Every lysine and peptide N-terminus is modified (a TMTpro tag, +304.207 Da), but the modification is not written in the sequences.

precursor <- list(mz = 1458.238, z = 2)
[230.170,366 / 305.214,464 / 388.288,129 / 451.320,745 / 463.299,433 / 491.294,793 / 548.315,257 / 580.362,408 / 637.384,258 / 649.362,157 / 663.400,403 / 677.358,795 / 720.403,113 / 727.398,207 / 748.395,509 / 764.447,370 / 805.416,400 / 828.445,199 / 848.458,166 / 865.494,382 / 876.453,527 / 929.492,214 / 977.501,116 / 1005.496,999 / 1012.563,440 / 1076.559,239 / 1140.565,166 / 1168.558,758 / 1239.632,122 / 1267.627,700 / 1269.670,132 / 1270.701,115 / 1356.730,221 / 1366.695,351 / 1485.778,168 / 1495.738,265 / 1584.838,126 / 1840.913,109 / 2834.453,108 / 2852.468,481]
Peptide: WGEAGAEYVVESTGVFTTM[Oxidation]EK
Confidence in the match: 0.99
Also possible: -
PTMs: oxidation on M19
Chemical formula: C118[13C]14H201N25[15N]4O42S
Monoisotopic mass: 2914.4556 Da
Bonds covered: 17 of 20
Measured neutral mass: 2914.461 Da
Labelled peaks:
1005.50	b7
677.36	b3
491.29	b1
1168.56	b8
451.32	y1
1267.63	b9
876.45	b6
748.40	b4
305.21	whole tag
1012.56	y6-CH4SO
463.30	a1
580.36	y2
663.40	y3-CH4SO
805.42	b5
865.49	y5-CH4SO
764.45	y4-CH4SO
1366.70	b10
1495.74	b11
548.32	b2
1076.56	y6
1356.73	y10-CH4SO
929.49	y5
727.40	y3
828.45	y4
1485.78	y11-CH4SO
1140.57	a8
848.46	a6
649.36	a3
1584.84	y12-CH4SO
1239.63	a9
977.50	a7
720.40	a4

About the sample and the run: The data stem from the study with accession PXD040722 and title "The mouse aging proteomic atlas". Sample organism: Mus musculus. Sample conditions: strain: C57BL/6J; genotype: wild type; mixed in run: ages 6, 15, 24 and 30 months. The proteins were cleaved with trypsin. These spectra were measured on Orbitrap Fusion Lumos.